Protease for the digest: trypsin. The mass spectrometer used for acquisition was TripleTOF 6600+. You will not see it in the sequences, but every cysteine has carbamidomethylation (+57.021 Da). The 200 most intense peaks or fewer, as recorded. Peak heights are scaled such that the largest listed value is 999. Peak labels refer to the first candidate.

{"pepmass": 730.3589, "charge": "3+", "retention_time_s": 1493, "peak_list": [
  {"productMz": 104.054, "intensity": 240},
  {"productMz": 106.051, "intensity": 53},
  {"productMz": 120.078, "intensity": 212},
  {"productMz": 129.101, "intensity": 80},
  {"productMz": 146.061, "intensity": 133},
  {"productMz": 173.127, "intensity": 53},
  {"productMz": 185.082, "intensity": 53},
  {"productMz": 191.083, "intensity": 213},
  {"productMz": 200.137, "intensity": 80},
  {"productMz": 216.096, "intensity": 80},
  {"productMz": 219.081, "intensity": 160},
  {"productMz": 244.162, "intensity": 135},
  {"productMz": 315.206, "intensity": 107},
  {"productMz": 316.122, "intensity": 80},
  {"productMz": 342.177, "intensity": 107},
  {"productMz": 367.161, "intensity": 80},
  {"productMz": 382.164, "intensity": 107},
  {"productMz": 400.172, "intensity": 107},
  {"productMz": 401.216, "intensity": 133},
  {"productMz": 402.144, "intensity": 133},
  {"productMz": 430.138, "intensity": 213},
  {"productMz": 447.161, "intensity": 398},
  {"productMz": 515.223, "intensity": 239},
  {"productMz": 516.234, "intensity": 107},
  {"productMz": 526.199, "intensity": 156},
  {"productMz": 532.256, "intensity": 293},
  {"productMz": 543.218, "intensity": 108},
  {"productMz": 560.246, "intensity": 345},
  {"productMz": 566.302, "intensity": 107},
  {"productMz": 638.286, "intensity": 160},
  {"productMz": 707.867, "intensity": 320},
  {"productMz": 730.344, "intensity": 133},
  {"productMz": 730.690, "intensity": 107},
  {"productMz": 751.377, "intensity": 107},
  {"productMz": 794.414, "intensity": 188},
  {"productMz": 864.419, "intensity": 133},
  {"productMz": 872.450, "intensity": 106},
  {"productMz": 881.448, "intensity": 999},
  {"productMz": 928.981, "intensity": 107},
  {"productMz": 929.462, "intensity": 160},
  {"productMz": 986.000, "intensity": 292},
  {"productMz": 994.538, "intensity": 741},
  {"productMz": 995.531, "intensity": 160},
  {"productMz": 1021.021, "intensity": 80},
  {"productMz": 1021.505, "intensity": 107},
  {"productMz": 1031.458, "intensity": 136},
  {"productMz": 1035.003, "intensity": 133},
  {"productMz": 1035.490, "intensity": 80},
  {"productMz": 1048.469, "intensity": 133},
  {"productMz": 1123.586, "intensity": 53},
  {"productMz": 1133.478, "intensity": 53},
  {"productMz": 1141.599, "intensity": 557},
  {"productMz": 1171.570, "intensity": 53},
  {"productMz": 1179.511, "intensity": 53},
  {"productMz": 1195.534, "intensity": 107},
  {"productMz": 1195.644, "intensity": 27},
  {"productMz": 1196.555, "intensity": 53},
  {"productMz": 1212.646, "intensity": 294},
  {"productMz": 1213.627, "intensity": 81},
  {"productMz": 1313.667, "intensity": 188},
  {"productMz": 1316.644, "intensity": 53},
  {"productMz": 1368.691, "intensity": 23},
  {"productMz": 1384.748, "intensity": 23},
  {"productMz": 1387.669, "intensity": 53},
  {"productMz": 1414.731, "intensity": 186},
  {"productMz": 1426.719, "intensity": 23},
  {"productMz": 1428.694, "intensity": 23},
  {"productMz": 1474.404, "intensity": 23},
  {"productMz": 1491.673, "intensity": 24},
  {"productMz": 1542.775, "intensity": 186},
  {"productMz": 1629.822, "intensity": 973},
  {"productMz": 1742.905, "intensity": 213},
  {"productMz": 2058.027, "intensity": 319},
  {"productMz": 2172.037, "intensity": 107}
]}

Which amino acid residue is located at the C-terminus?
Lysine, K.

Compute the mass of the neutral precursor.
Taking the proton mass 1.00728 off the m/z and then multiplying by 3 gives 2188.055 Da.

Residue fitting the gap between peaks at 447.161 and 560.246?
Measured gap 113.085 versus residue mass 113.084: a match to leucine or isoleucine (L/I).

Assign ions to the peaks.
m/z 104.054: imm(M)
m/z 120.078: imm(F)
m/z 129.101: y1-H2O
m/z 191.083: a2
m/z 216.096: int. SQ
m/z 219.081: b2
m/z 244.162: y2
m/z 315.206: y3
m/z 316.122: int. SNN
m/z 342.177: int. NNI
m/z 430.138: b4-NH3
m/z 447.161: b4
m/z 532.256: a5
m/z 543.218: b5-NH3
m/z 560.246: b5
m/z 566.302: y5
m/z 707.867: y13++
m/z 794.414: y7
m/z 864.419: y8-NH3
m/z 881.448: y8
m/z 928.981: y17++
m/z 986.000: y18++
m/z 994.538: y9
m/z 1021.021: y19-NH3++
m/z 1031.458: b10-NH3
m/z 1048.469: b10
m/z 1123.586: y10-H2O
m/z 1141.599: y10
m/z 1195.534: b11
m/z 1212.646: y11
m/z 1313.667: y12
m/z 1414.731: y13
m/z 1542.775: y14
m/z 1629.822: y15
m/z 1742.905: y16
m/z 2058.027: y19

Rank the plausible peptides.
MSNNISQTTAFISDINHAPK (confidence 99%)

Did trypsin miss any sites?
There are none.

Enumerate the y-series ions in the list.
y2, y3, y5, y7, y8, y9, y10, y11, y12, y13, y14, y15, y16, y17, y18 and y19.

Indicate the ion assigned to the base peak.
For m/z 881.448, the assignment is y8: the last 8 residues (SDINHAPK), charge 1+.